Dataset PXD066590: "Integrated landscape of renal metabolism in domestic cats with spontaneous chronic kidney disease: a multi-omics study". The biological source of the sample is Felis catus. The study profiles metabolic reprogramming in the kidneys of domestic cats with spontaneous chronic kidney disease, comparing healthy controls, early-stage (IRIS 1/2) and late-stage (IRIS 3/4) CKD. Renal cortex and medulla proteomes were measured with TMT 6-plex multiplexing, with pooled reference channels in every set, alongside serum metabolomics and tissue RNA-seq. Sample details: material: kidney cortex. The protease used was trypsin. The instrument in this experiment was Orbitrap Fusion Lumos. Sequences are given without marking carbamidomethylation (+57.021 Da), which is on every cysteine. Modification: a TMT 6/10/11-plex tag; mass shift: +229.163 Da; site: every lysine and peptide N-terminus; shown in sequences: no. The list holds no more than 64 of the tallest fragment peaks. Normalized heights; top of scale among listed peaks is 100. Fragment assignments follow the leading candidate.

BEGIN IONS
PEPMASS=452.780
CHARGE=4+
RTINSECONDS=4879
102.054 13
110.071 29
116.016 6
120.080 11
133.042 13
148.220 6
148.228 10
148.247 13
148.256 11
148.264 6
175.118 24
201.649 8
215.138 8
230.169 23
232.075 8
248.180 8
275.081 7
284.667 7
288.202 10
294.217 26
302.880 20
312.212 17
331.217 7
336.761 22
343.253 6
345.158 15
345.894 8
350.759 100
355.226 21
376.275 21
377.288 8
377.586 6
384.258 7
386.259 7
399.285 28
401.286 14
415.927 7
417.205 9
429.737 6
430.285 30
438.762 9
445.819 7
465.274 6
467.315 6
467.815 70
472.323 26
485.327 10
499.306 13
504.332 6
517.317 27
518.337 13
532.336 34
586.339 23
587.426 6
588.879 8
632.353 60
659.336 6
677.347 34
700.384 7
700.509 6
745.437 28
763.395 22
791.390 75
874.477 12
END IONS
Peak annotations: 175.118: y1 +R | 288.202: y2 +I | 401.286: y3 +L | 472.323: y4 +A | 632.353: y5 +C | 745.437: y6 +L | 874.477: y7 +E | 587.426: b1 +K | 294.217: b1^2 | 700.509: b2 +L | 350.759: b2^2 | 399.285: b3^2 +P | 467.815: b4^2 +H | 312.212: b4^3 | 532.336: b5^2 +E | 355.226: b5^3 | 588.879: b6^2 +L | 384.258: y3-NH3 | 232.075: int(CA) | 345.158: int(LCA) | 102.054: Imm-E | 110.071: Imm-H | 133.042: Imm-C(cam) | 230.169: tag ion
Leading candidate: KLPHELCALIR 0.99
Mods: only the fixed ones
Molecular formula: C76[13C]8H144N20[15N]2O19S
Explained intensity: 53%
Bond coverage: 10 of 10
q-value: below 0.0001
Source protein: Alpha-MPP (PMPCA, A0ABI8A4T2)
Protein's organism: Felis catus
Precursor neutral mass: 1807.091 Da
Order not fixed by the main ion series: none